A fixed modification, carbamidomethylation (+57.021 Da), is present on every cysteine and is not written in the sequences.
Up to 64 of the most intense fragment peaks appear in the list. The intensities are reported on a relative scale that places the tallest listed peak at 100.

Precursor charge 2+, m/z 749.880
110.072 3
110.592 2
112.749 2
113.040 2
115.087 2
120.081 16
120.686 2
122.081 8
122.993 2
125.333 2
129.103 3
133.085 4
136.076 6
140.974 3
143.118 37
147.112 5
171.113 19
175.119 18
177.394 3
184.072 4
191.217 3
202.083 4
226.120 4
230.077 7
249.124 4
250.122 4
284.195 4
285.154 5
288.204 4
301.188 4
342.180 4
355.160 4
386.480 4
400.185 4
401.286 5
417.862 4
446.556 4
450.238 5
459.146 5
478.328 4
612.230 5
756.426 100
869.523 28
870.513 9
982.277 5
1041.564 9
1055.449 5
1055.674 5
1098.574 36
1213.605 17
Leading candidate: GINDGGDLPEELLR selected as M+1
Confidence: 90%
Modified residues: none; Molecular formula: C63H104N18O24; Matched intensity: 66%; Organism: Homo sapiens; Precursor neutral mass: 1497.745 Da (M+1 peak); Order taken from the database: G1-I2, G6-D7, P9-E11
What each peak is: 143.118 [a2], 171.113 [b2], 175.119 [y1], 202.083 [internal ND-CO], 230.077 [internal ND], 285.154 [b3], 288.204 [y2], 400.185 [b4], 401.286 [y3], 612.230 [b7-NH3], 756.426 [y6], 869.523 [y7], 1041.564 [y9], 1098.574 [y10], 1213.605 [y11]

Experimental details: Taxon: Homo sapiens. Protease used: trypsin. For these spectra the fragmentation method was HCD.